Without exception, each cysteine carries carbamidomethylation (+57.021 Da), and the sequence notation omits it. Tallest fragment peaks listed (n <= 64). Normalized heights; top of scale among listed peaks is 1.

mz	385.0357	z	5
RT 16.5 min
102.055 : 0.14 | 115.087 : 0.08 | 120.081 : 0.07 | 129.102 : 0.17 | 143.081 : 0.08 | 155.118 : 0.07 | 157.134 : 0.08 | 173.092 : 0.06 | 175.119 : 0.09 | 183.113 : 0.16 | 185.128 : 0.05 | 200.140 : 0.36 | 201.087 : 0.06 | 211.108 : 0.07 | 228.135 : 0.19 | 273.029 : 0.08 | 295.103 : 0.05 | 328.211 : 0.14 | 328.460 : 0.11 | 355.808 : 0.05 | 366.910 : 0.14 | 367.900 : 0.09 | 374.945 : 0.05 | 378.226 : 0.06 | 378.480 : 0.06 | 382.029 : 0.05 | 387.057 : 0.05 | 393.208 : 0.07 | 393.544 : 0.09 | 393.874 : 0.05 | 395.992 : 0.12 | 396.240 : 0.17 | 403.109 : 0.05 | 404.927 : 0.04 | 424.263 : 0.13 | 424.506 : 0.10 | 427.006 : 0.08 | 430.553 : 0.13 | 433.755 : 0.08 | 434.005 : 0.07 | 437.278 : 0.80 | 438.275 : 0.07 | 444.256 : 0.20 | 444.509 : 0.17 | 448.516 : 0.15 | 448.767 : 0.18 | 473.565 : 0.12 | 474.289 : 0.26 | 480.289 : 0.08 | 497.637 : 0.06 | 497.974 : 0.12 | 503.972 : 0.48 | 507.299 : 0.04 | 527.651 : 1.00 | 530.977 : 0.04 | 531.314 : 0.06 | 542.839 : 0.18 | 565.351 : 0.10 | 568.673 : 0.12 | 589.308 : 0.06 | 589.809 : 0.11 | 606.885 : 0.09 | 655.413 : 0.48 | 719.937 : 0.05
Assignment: INLAAEPKVNRGKAGVKR
Probability correct: 99%
Modified residues: none
Calculated mass: 1920.1381 Da
Error: +2.1 ppm
Matched intensity: 52%
Bonds covered: 9 of 17
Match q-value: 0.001
Species: Homo sapiens
Measured neutral mass: 1920.142 Da
Order not shown by the fragments: I1-N2, V9-G15, V16-K17
What each peak is:
102.055 → immonium E
115.087 → int(AA-CO)
143.081 → int(AA)
157.134 → int(LA-CO)
173.092 → int(AE-CO)
175.119 → y1
185.128 → int(LA)
200.140 → a2
201.087 → int(AE)
211.108 → b2-NH3
228.135 → b2
404.927 → y11^3
437.278 → y12^3
480.289 → y13^3
503.972 → y14^3
507.299 → b15^3
527.651 → y15^3
542.839 → y10^2
565.351 → y16^3
606.885 → y11^2
655.413 → y12^2
719.937 → y13^2

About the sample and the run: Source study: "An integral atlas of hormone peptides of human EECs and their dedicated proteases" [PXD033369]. The sample was sourced from Homo sapiens. The sample: genotype: CPE knockout. Was there a digestion step? No, the peptides were measured without protease treatment. The data come from Orbitrap Exploris 480.